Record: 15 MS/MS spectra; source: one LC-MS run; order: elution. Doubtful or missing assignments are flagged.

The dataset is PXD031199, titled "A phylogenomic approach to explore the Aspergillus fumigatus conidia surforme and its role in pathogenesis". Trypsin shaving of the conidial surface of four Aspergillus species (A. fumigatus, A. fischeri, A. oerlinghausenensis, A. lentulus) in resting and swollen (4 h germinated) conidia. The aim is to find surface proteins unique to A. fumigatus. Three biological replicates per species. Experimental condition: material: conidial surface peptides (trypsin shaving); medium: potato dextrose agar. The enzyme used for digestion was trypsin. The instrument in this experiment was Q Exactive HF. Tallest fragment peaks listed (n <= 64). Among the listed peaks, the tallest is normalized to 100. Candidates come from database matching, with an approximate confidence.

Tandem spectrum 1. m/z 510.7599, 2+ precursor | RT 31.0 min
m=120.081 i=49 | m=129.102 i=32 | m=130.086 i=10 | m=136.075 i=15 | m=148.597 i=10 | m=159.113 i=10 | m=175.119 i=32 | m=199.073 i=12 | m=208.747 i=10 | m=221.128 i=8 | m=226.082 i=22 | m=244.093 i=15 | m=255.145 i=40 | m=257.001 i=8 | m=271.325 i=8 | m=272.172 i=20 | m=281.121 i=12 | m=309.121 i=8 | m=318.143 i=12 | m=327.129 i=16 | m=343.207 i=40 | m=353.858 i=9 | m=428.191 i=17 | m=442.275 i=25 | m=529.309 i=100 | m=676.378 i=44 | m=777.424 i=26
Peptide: ENTFSVAPR
Probability: 0.99
Calculated mass: 1019.5036 Da
Error: +1.6 ppm
Share of listed intensity explained: 70%
Fragment annotation: 120.081 (imm(F)); 175.119 (y1+); 226.082 (b2-H2O+); 244.093 (b2+); 255.145 (y2-NH3+); 272.172 (y2+); 327.129 (b3-H2O+); 343.207 (y3+); 442.275 (y4+); 529.309 (y5+); 676.378 (y6+); 777.424 (y7+)

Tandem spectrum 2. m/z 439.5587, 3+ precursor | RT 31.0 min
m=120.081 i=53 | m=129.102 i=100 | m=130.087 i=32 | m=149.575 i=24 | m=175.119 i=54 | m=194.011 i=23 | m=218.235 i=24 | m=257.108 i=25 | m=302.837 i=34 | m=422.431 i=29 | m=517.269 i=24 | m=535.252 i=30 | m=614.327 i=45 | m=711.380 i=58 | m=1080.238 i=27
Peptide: KSTM(ox)AAPPDNLR
Probability: 0.90
Calculated mass: 1315.6554 Da
Error: -0.9 ppm
Share of listed intensity explained: 36%
Fragment annotation: 175.119 (y1+); 517.269 (y4+); 535.252 (b5+); 614.327 (y5+); 711.380 (y6+)

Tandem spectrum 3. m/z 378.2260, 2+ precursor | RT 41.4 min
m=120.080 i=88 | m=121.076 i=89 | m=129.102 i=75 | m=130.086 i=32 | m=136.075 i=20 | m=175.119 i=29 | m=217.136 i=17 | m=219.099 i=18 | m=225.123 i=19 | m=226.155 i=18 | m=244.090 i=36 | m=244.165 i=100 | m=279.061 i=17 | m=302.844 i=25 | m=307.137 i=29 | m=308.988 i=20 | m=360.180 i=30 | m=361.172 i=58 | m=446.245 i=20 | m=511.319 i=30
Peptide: no confident match

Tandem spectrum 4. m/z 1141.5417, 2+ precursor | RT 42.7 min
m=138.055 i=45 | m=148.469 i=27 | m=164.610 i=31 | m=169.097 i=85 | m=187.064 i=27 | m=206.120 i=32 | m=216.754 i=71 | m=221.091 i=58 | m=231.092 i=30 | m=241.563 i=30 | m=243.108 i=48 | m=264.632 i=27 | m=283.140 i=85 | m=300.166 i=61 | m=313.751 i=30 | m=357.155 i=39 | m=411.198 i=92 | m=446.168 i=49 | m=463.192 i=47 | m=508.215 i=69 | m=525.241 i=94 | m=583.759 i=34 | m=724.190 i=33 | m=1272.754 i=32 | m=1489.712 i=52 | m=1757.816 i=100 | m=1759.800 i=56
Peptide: PANQNPGNFANRPQEEVESIA
Probability: 0.90
Calculated mass: 2281.0723 Da
Error: -1.5 ppm
Share of listed intensity explained: 38%
Fragment annotation: 169.097 (b2+); 243.108 (int(NQ)); 283.140 (b3+); 411.198 (b4+); 508.215 (b5-NH3+); 525.241 (b5+); 1489.712 (y13+)

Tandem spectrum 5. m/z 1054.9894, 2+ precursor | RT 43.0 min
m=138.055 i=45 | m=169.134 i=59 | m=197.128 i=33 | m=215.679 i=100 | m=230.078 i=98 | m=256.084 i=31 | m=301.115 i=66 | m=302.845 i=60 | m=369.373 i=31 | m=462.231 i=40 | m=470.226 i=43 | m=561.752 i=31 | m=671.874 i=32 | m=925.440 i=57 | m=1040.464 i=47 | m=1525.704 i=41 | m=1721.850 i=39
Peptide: NDASPVSADVIDNSYVGETR
Probability: 0.90
Calculated mass: 2107.9658 Da
Error: -0.7 ppm
Share of listed intensity explained: 61%
Fragment annotation: 169.134 (int(PV-CO)); 197.128 (int(PV)); 230.078 (b2+); 301.115 (b3+); 462.231 (y4+); 470.226 (int(PVSAD)); 925.440 (y8+); 1040.464 (y9+); 1525.704 (y14+); 1721.850 (y16+)

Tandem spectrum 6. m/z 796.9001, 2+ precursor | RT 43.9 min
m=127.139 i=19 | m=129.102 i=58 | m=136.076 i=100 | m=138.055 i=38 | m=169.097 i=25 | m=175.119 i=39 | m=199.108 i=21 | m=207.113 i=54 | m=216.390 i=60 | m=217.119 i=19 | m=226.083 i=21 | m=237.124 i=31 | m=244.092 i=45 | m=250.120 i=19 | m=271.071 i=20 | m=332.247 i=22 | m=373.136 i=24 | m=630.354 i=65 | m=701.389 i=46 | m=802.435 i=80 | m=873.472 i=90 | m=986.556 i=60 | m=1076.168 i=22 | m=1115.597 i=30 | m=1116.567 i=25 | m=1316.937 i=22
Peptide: AYNEELATAPLSSAR
Probability: 0.99
Calculated mass: 1591.7842 Da
Error: +0.9 ppm
Share of listed intensity explained: 64%
Fragment annotation: 136.076 (imm(Y)); 169.097 (int(AP)); 175.119 (y1+); 207.113 (a2+); 226.083 (int(NE-H2O)); 244.092 (int(NE)); 373.136 (int(NEE)); 630.354 (y6+); 701.389 (y7+); 802.435 (y8+); 873.472 (y9+); 986.556 (y10+); 1115.597 (y11+)

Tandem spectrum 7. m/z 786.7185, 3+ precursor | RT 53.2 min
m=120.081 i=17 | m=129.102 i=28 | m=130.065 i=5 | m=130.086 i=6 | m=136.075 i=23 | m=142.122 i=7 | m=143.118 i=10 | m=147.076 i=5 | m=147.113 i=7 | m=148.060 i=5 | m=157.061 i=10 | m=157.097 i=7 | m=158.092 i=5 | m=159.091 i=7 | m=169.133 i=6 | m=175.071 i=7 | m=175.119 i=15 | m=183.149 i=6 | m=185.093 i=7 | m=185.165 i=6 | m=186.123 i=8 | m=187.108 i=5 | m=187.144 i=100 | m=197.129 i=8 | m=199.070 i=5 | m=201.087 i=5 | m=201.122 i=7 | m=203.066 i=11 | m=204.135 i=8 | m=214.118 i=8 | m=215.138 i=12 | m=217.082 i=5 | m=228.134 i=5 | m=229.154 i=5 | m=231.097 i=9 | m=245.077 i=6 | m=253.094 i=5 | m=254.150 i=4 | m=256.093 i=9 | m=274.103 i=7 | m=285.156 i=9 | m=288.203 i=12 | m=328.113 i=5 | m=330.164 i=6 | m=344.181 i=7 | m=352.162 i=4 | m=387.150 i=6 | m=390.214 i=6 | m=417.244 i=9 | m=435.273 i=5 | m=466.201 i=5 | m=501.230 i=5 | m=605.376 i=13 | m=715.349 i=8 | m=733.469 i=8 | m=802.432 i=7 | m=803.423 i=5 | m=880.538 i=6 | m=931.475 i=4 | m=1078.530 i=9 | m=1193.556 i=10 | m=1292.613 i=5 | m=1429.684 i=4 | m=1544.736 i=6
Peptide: TIDTGINVDHVDFEGRAQWGK
Probability: 0.99
Calculated mass: 2357.1400 Da
Error: -2.7 ppm
Share of listed intensity explained: 57%
Fragment annotation: 120.081 (imm(F)); 129.102 (y1-H2O+); 130.086 (y1-NH3+); 147.113 (y1+); 159.091 (imm(W)); 186.123 (y2-H2O+); 187.108 (y2-NH3+); 187.144 (a2+); 197.129 (b2-H2O+); 199.070 (int(DT-H2O)); 204.135 (y2+); 214.118 (int(NV)); 215.138 (b2+); 217.082 (int(DT)); 228.134 (int(IN)); 253.094 (int(DH)); 256.093 (int(DTG-H2O)); 274.103 (int(DTG)); 285.156 (int(GIN)); 330.164 (b3+); 352.162 (int(VDH)); 390.214 (y3+); 466.201 (int(NVDH)); 715.349 (b7+); 802.432 (y7+); 931.475 (y8+); 1078.530 (y9+); 1193.556 (y10+); 1292.613 (y11+); 1429.684 (y12+); 1544.736 (y13+)

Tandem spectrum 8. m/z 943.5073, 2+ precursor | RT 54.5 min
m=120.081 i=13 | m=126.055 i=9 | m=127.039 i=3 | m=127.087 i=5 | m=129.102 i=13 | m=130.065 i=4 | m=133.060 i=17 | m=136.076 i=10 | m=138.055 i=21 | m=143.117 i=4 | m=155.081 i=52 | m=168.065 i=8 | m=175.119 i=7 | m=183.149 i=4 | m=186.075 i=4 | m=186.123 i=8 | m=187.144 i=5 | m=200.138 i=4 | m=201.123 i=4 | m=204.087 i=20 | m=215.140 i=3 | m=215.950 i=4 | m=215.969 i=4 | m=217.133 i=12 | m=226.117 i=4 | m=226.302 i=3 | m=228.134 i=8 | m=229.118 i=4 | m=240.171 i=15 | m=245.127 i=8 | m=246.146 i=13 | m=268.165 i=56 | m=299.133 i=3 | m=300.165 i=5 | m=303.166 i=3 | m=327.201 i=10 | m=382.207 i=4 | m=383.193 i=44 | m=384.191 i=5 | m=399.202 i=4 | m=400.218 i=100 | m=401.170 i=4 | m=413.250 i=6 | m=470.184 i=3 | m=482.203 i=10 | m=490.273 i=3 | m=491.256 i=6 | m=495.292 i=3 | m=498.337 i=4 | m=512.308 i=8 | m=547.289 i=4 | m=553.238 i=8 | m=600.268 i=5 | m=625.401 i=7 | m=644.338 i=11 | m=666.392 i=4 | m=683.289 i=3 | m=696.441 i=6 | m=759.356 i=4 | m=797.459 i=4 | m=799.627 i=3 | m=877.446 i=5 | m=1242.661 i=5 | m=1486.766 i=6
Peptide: GKNIVIATGSEATPFPGLN
Probability: 0.99
Calculated mass: 1884.9945 Da
Error: +2.9 ppm
Share of listed intensity explained: 51%
Fragment annotation: 120.081 (imm(F)); 133.060 (y1+); 186.123 (b2+); 228.134 (y2-H2O+); 229.118 (y2-NH3+); 246.146 (y2+); 268.165 (int(PGL)); 300.165 (b3+); 303.166 (y3+); 327.201 (int(NIV)); 382.207 (y4-H2O+); 383.193 (y4-NH3+); 399.202 (int(PFPG)); 400.218 (y4+); 413.250 (b4+); 495.292 (b5-NH3+); 547.289 (y5+); 625.401 (b6+); 644.338 (y6+); 696.441 (b7+); 1242.661 (b13+)

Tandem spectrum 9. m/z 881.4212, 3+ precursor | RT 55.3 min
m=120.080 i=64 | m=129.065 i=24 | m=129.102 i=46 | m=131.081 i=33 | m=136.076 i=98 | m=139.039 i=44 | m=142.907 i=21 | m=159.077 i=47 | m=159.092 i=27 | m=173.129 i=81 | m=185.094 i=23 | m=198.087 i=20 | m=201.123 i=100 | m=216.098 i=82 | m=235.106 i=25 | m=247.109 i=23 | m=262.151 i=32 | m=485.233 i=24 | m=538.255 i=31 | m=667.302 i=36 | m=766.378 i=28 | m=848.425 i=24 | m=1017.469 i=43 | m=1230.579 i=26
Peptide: SAGAGTYAYVVDSGINVNHVEFESR
Probability: 0.90
Calculated mass: 2641.2409 Da
Error: +0.3 ppm
Share of listed intensity explained: 59%
Fragment annotation: 120.080 (imm(F)); 129.065 (int(AG)); 131.081 (a2+); 136.076 (imm(Y)); 159.077 (b2+); 198.087 (b3-H2O+); 216.098 (b3+); 235.106 (int(YA)); 262.151 (y2+); 538.255 (y4+); 667.302 (y5+); 766.378 (y6+); 1017.469 (y8+); 1230.579 (y10+)

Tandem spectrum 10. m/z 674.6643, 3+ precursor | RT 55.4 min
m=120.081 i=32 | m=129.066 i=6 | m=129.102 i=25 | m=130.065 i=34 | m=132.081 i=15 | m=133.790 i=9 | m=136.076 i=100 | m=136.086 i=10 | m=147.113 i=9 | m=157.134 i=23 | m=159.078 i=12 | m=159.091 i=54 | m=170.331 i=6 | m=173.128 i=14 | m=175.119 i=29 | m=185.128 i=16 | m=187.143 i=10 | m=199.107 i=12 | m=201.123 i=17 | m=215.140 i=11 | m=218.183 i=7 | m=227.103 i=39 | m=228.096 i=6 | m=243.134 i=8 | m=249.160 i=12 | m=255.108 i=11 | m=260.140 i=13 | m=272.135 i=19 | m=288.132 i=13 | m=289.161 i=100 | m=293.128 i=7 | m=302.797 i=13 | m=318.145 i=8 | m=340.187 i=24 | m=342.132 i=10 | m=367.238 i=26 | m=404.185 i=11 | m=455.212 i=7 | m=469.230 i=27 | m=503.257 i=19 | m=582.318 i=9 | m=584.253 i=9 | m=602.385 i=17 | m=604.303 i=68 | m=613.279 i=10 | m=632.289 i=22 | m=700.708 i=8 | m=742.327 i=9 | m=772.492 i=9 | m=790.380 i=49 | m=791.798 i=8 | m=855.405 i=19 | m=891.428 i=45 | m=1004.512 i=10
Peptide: IASDPELEYITWTVDNR
Probability: 0.99
Calculated mass: 2020.9742 Da
Error: -1.5 ppm
Share of listed intensity explained: 72%
Fragment annotation: 136.076 (imm(Y)); 157.134 (a2+); 159.078 (int(AS)); 159.091 (imm(W)); 173.128 (int(TV-CO)); 175.119 (y1+); 185.128 (b2+); 187.143 (int(IT-CO)); 199.107 (int(PE-CO)); 201.123 (int(TV)); 215.140 (int(IT)); 227.103 (int(PE)); 243.134 (int(EL)); 260.140 (int(TW-CO)); 272.135 (y2-NH3+); 288.132 (int(TW)); 289.161 (y2+); 340.187 (int(PEL)); 404.185 (y3+); 455.212 (int(DPEL)); 469.230 (int(PELE)); 503.257 (y4+); 604.303 (y5+); 613.279 (b6+); 632.289 (int(PELEY)); 790.380 (y6+); 855.405 (b8+); 891.428 (y7+); 1004.512 (y8+)

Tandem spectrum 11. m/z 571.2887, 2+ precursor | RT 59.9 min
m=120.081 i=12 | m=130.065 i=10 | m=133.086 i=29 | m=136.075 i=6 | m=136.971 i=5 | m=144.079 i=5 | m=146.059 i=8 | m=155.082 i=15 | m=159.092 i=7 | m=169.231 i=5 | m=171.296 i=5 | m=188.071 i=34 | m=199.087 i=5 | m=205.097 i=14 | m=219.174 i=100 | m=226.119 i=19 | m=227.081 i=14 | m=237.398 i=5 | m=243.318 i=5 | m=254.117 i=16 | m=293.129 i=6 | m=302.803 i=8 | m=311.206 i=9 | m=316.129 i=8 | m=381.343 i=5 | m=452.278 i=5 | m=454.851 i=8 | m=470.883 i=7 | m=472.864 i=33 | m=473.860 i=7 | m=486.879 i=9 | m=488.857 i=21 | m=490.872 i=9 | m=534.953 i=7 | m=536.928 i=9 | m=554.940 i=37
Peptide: GPAPGAILMEW
Probability: 0.65
Other candidates: something unlisted, 0.35
Fragment annotation: 155.082 (b2+); 159.092 (imm(W)); 205.097 (y1+); 226.119 (b3+); 316.129 (y2-H2O+)

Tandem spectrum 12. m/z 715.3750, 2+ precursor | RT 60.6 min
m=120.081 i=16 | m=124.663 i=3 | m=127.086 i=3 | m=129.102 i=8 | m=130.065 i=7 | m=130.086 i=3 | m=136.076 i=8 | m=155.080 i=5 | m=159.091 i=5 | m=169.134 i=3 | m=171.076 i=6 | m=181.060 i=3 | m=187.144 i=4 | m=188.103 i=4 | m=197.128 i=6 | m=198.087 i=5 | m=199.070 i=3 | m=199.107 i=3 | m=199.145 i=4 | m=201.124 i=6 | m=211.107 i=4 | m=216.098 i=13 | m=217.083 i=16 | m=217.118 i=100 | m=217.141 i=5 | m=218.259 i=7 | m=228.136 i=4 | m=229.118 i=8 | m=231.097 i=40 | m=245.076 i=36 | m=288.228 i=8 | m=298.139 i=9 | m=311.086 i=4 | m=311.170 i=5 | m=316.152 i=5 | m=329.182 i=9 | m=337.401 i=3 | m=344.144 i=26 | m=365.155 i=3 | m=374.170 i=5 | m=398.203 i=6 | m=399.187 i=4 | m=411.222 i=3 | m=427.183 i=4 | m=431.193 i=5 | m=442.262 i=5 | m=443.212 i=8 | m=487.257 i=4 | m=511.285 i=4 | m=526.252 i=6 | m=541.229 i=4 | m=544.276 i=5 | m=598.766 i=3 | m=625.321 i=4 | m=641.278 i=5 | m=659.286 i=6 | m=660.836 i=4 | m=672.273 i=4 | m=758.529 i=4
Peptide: DEVVESLSQIIPT
Probability: 0.65
Other candidates: something unlisted, 0.35
Fragment annotation: 188.103 (int(SQ-CO)); 198.087 (int(SQ-H2O)); 199.107 (y2-H2O+); 199.145 (int(VV)); 201.124 (int(SL)); 211.107 (int(EV-H2O)); 216.098 (int(SQ)); 217.083 (a2+); 217.118 (y2+); 229.118 (int(EV)); 245.076 (b2+); 311.170 (int(LSQ-H2O)); 316.152 (a3+); 329.182 (int(LSQ)); 344.144 (b3+); 442.262 (int(LSQI)); 443.212 (b4+); 641.278 (b6-H2O+); 659.286 (b6+)

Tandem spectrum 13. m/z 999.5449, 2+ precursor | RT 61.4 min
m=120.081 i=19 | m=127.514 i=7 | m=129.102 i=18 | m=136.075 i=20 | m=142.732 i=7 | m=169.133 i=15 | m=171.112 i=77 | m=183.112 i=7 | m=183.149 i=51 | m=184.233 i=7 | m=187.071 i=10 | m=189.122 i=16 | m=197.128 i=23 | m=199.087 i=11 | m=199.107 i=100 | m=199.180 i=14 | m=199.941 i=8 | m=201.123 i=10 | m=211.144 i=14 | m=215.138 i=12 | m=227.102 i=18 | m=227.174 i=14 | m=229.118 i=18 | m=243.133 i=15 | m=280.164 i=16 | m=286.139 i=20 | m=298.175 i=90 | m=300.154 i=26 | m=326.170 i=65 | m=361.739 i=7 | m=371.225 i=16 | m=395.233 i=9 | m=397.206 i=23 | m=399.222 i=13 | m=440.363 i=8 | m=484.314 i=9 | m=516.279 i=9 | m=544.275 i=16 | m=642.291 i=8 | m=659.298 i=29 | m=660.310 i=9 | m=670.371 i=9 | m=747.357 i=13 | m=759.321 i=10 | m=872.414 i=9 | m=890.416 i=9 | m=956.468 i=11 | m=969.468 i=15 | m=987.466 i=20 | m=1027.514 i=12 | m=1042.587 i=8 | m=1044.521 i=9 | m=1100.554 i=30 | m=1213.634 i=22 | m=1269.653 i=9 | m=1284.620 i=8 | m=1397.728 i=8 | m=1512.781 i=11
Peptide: TPVPIDAFDAKELIIGEVA
Probability: 0.80
Other candidates: something unlisted, 0.20
Fragment annotation: 120.081 (imm(F)); 171.112 (a2+); 189.122 (y2+); 199.107 (b2+); 280.164 (b3-H2O+); 286.139 (int(GEV)); 298.175 (b3+); 300.154 (y3-H2O+); 326.170 (int(PID)); 371.225 (int(KEL)); 395.233 (b4+); 397.206 (int(PIDA)); 399.222 (int(IGEV)); 484.314 (int(KELI)); 544.275 (int(PIDAF)); 659.298 (int(PIDAFD)); 956.468 (b9+); 1027.514 (b10+); 1397.728 (b13+)

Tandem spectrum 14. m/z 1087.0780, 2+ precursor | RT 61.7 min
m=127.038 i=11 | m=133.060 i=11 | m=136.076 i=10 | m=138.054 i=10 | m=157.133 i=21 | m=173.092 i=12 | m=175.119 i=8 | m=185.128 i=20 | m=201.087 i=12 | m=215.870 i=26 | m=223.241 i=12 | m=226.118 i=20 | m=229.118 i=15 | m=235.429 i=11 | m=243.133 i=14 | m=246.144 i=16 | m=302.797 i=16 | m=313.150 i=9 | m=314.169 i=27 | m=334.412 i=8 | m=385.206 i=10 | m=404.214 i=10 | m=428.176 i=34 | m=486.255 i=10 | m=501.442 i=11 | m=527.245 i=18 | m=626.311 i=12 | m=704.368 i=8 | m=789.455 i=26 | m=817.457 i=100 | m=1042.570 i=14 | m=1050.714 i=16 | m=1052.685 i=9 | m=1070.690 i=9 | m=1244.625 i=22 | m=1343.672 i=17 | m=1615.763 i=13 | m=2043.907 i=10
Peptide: ALAERYLPQSDVVTAIEALN
Probability: 0.90
Calculated mass: 2172.1426 Da
Error: -0.6 ppm
Share of listed intensity explained: 70%
Fragment annotation: 133.060 (y1+); 136.076 (imm(Y)); 157.133 (a2+); 173.092 (int(TA)); 185.128 (b2+); 201.087 (int(AE)); 226.118 (int(PQ)); 229.118 (y2-NH3+); 243.133 (int(IE)); 246.144 (y2+); 313.150 (int(PQS)); 314.169 (int(LAE)); 385.206 (b4+); 428.176 (int(PQSD)); 527.245 (int(PQSDV)); 626.311 (int(PQSDVV)); 704.368 (b6+); 789.455 (a7+); 817.457 (b7+); 1042.570 (b9+); 1244.625 (b11+); 1343.672 (b12+)

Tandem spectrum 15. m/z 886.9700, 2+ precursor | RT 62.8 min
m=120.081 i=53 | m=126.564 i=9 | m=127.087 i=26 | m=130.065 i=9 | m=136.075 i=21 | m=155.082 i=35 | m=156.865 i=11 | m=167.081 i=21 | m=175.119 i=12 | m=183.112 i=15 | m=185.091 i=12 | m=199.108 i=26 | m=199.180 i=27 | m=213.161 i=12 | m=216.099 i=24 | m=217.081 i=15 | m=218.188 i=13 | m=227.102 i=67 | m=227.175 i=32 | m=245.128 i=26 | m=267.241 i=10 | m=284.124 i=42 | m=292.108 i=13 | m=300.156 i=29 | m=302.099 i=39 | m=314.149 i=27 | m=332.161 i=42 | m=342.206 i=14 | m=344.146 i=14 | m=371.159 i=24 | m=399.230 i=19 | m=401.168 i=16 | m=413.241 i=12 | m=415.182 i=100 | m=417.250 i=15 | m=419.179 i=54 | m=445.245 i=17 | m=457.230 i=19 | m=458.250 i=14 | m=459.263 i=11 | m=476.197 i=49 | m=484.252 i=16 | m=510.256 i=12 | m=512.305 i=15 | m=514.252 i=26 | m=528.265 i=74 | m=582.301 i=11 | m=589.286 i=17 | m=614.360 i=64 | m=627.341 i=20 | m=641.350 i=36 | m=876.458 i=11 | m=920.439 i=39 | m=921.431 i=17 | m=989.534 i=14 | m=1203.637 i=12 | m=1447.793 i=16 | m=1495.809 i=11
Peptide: ILIDDAIVPSFLGPESS
Probability: 0.90
Calculated mass: 1771.9244 Da
Error: +0.6 ppm
Share of listed intensity explained: 48%
Fragment annotation: 120.081 (imm(F)); 199.180 (a2+); 227.175 (b2+); 284.124 (int(GPE)); 300.156 (int(DAI)); 302.099 (int(DDA)); 314.149 (int(PSF-H2O)); 332.161 (int(PSF)); 342.206 (int(LID)); 344.146 (int(IDD)); 371.159 (int(GPES)); 401.168 (y4-H2O+); 415.182 (int(IDDA)); 419.179 (y4+); 445.245 (int(PSFL)); 457.230 (int(LIDD)); 476.197 (y5+); 589.286 (y6+); 641.350 (b6+); 920.439 (y9+); 1203.637 (y12+)